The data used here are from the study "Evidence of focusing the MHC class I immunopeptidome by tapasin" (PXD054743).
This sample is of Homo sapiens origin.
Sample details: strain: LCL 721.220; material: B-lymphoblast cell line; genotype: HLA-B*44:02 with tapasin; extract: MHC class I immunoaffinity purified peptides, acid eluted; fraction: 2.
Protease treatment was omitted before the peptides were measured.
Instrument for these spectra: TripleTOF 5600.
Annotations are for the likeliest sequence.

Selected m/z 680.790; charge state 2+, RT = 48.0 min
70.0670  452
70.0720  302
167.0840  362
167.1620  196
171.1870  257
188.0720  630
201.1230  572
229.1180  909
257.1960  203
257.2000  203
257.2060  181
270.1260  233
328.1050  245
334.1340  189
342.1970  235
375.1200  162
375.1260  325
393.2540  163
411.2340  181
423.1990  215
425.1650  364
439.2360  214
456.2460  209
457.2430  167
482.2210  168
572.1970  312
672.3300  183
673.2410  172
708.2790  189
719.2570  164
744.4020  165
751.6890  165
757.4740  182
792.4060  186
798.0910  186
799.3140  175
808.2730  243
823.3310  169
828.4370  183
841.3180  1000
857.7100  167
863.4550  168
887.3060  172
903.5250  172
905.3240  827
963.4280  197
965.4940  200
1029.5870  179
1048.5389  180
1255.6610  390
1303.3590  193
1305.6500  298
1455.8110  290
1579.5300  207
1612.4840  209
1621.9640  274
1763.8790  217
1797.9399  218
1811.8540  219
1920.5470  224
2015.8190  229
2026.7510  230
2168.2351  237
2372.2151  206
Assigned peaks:
70.0670,imm(P)
201.1230,a2
229.1180,b2
334.1340,y2
342.1970,b3
425.1650,int PPDD
456.2460,b4
572.1970,int PPDDM[Oxidation]
808.2730,y6
887.3060,y7-H2O
905.3240,y7
963.4280,b9-CH4SO
Possible identities:
1) VEINPPDDM[Oxidation]EW (prob. 99%)
Share of listed intensity explained: 28%
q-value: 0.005
Source protein: Protein SGT1 homolog (SUGT1, Q9Y2Z0)
Protein positions: 352-362
Precursor neutral mass: 1359.565 Da
Order taken from the database: V1-E2, P6-M9, E10-W11